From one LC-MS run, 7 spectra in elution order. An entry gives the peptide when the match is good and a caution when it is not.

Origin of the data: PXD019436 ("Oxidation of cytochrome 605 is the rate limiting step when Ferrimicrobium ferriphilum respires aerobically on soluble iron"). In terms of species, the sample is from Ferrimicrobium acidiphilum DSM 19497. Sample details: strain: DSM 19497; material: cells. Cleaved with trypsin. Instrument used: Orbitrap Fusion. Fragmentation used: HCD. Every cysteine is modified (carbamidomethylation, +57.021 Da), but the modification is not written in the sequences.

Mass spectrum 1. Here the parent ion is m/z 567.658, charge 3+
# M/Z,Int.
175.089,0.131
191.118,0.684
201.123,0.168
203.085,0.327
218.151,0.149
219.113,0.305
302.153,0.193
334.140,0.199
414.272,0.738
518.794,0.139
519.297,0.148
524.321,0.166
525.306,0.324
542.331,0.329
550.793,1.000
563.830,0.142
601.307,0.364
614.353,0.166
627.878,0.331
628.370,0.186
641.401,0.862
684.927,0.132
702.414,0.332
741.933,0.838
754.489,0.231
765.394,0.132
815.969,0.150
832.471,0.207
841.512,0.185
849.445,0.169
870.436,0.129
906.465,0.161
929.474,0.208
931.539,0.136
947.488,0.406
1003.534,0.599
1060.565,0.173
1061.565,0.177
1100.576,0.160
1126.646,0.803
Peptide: AFDIKPTSSLVQPVAK
Estimated confidence: very strong
Molecular formula: C78H129N19O23
Fragment matches: 641.401 [y6] | 741.933 [y14^2] | 1126.646 [y11] | 414.272 [y4] | 191.118 [a2] | 947.488 [b9] | 627.878 [y12^2] | 542.331 [y5] | 525.306 [y5-NH3] | 219.113 [b2] | 754.489 [y7] | 929.474 [b9-H2O] | 334.140 [b3] | 841.512 [y8] | 1061.565 [b10 iso1] | 1060.565 [b10] | 201.123 [y2-NH3] | 218.151 [y2] | 563.830 [y11^2]

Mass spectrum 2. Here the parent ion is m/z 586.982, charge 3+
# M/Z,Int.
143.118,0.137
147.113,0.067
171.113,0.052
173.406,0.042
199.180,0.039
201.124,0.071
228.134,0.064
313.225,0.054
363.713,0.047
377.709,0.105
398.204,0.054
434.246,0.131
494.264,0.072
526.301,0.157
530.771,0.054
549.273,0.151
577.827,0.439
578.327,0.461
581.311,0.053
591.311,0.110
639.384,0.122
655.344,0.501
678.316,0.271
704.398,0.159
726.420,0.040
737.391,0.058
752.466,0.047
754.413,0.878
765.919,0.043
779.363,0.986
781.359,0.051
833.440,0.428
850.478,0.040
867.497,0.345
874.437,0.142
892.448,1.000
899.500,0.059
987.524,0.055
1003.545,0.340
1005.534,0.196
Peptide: DIKPSNVLLTEDGMVK
Estimated confidence: very strong
Molecular formula: C76H131N19O26S
Fragment matches: 892.448 [y8] | 779.363 [y7] | 754.413 [b7] | 655.344 [b6] | 867.497 [b8] | 678.316 [y6] | 1005.534 [y9] | 549.273 [y5] | 874.437 [y8-H2O] | 434.246 [y4] | 377.709 [b7^2] | 494.264 [y9-H2O^2] | 201.124 [a2] | 147.113 [y1] | 737.391 [b7-NH3] | 987.524 [y9-H2O] | 398.204 [PSNV internal] | 581.311 [precursor-NH3^3] | 765.919 [y14^2] | 726.420 [a7] | 850.478 [b8-NH3]
Looks chimeric with: GIGIELTESVR, 2+, precursor 587.33. Ions: 171.113 [b2] | 228.134 [b3] | 591.311 [y5] | 704.398 [y6] | 833.440 [y7] | 1003.545 [y9]

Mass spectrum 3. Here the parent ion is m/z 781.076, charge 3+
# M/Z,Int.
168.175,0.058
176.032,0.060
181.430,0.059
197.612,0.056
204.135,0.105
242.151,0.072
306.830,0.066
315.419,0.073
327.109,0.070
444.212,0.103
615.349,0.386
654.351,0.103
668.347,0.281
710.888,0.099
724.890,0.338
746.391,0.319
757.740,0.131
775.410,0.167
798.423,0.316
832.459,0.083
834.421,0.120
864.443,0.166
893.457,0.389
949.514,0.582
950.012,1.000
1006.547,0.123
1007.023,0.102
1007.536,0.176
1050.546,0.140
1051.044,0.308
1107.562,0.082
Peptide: AGLSDPHRPIGSFLFMGPTGVGK
Estimated confidence: strong
Molecular formula: C106H165N29O29S
Fragment matches: 950.012 [y18^2 iso1] | 949.514 [y18^2] | 893.457 [y9] | 615.349 [y7] | 724.890 [b14^2] | 746.391 [y8] | 798.423 [b15^2] | 1051.044 [y20^2 iso1] | 668.347 [b13^2] | 775.410 [precursor-NH3^3] | 1050.546 [y20^2] | 1006.547 [y10] | 834.421 [b8] | 204.135 [y2] | 444.212 [b5] | 1007.023 [y19^2] | 832.459 [y16^2] | 242.151 [b3]

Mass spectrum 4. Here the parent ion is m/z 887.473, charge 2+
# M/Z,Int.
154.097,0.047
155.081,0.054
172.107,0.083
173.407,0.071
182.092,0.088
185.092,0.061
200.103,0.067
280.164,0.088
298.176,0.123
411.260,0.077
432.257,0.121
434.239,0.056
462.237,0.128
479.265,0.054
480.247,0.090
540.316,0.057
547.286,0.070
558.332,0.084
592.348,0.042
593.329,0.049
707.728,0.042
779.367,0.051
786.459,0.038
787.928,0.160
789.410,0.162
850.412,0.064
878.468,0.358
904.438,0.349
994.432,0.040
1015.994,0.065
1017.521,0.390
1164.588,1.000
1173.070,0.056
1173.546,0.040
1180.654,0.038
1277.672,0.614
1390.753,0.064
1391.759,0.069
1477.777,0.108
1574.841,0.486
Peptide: QAPSIIFIDEIDSIGR
Estimated confidence: very strong
Molecular formula: C79H128N20O26
Fragment matches: 1164.588 [y10] | 1277.672 [y11] | 1574.841 [y14] | 1017.521 [y9] | 878.468 [precursor-H2O^2] | 904.438 [y8] | 789.410 [y7] | 787.928 [y14^2] | 298.176 [PSI internal] | 432.257 [y4] | 1477.777 [y13] | 480.247 [b5-NH3] | 182.092 [b2-H2O] | 280.164 [PSI-H2O internal] | 558.332 [PSIIF internal] | 172.107 [a2] | 411.260 [PSII internal] | 547.286 [y5] | 1391.759 [y12 iso1] | 200.103 [b2] | 1390.753 [y12] | 185.092 [PS internal] | 479.265 [b5-H2O] | 593.329 [b6-NH3] | 592.348 [b6-H2O]

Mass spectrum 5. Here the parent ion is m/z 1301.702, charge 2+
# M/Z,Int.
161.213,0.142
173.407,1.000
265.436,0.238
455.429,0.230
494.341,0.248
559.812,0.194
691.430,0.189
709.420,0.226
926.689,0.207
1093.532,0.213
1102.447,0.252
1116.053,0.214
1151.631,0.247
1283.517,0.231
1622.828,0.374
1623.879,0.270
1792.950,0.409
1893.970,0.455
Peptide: SQPVALITGITGQDGSYLAELLLDK
Estimated confidence: weak
Fragment matches: 1893.970 [y18] | 1792.950 [y17] | 1622.828 [y15] | 709.420 [b7]

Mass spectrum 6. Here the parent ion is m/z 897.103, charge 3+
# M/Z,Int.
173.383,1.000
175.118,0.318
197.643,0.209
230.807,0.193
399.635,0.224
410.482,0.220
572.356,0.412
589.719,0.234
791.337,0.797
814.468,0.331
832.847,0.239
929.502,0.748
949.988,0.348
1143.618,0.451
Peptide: FGDVDAWPVCLASQDVDEIVQAVR
Estimated confidence: strong
Molecular formula: C118H181N31O39S
Fragment matches: 791.337 [b7] | 929.502 [y8] | 1143.618 [y10] | 572.356 [y5] | 949.988 [y17^2] | 814.468 [y7] | 175.118 [y1]

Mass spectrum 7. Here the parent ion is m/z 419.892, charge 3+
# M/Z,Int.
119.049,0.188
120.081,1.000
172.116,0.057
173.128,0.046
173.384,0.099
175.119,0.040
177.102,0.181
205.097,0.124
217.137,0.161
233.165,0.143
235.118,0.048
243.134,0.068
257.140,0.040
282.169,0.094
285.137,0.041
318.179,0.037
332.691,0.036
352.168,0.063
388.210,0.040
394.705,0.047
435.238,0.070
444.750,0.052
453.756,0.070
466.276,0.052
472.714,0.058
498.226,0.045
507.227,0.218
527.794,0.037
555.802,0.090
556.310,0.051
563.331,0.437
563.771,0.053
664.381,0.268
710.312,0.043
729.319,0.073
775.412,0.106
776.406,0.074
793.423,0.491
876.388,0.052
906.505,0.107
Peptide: FGFIETPYRK
Estimated confidence: very strong
Molecular formula: C61H88N14O15
Fragment matches: 120.081 [imm F] | 793.423 [y6] | 563.331 [y4] | 664.381 [y5] | 177.102 [a2] | 205.097 [b2] | 906.505 [y7] | 775.412 [y6-H2O] | 282.169 [y4^2] | 555.802 [y9^2] | 453.756 [y7^2] | 243.134 [IE internal] | 352.168 [b3] | 466.276 [y3] | 444.750 [y7-H2O^2] | 388.210 [y6-H2O^2] | 318.179 [GFI internal] | 332.691 [y5^2]